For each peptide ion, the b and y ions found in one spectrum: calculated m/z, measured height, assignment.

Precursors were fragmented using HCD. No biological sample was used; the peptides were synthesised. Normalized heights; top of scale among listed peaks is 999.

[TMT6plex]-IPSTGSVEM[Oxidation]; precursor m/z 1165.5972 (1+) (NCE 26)
[295.096, 20] = y2; [343.254, 450] = b1
[394.164, 10] = y3; [440.307, 30] = b2
[527.339, 50] = b3; [538.218, 10] = y5
[628.387, 100] = b4; [639.265, 50] = y6
[685.408, 60] = b5; [772.440, 150] = b6
[823.350, 999] = y8; [871.509, 260] = b7
[1000.551, 410] = b8

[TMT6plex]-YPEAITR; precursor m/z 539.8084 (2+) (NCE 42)
[175.119, 999] = y1; [276.167, 200] = y2
[389.251, 110] = y3; [393.234, 979] = b1
[460.288, 460] = y4; [490.286, 80] = b2
[589.330, 140] = y5; [619.329, 859] = b3
[686.383, 999] = y6; [690.366, 969] = b4
[803.450, 200] = b5

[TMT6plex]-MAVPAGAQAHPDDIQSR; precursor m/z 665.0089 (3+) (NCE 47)
[175.119, 170] = y1; [262.151, 60] = y2
[361.211, 250] = b1; [390.210, 50] = y3
[432.248, 769] = b2; [503.294, 380] = y4
[531.316, 999] = b3; [618.321, 220] = y5
[628.369, 20] = b4; [699.406, 90] = b5
[733.348, 60] = y6; [756.428, 230] = b6
[827.465, 110] = b7; [830.400, 300] = y7
[955.523, 30] = b8; [967.459, 30] = y8
[1026.560, 20] = b9; [1038.496, 20] = y9

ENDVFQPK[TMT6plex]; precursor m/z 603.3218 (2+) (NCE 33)
[244.093, 40] = b2; [359.120, 210] = b3
[376.276, 110] = y1; [458.188, 60] = b4
[473.328, 999] = y2; [601.387, 120] = y3
[605.257, 20] = b5; [748.456, 290] = y4
[847.524, 20] = y5; [962.551, 20] = y6

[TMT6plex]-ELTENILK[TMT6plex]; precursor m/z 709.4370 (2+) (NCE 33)
[359.213, 919] = b1; [376.276, 999] = y1
[472.297, 500] = b2; [489.360, 699] = y2
[573.345, 270] = b3; [602.444, 260] = y3
[702.387, 420] = b4; [716.487, 430] = y4
[816.430, 759] = b5; [845.529, 450] = y5
[929.514, 769] = b6; [946.577, 619] = y6
[1042.598, 599] = b7; [1059.661, 569] = y7

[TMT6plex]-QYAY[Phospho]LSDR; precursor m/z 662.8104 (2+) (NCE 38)
[175.119, 999] = y1; [290.146, 60] = y2
[358.229, 220] = b1; [377.178, 30] = y3
[490.262, 20] = y4; [521.292, 90] = b2
[592.329, 200] = b3; [733.292, 30] = y5
[804.329, 50] = y6; [835.359, 130] = b4
[948.443, 60] = b5; [967.392, 110] = y7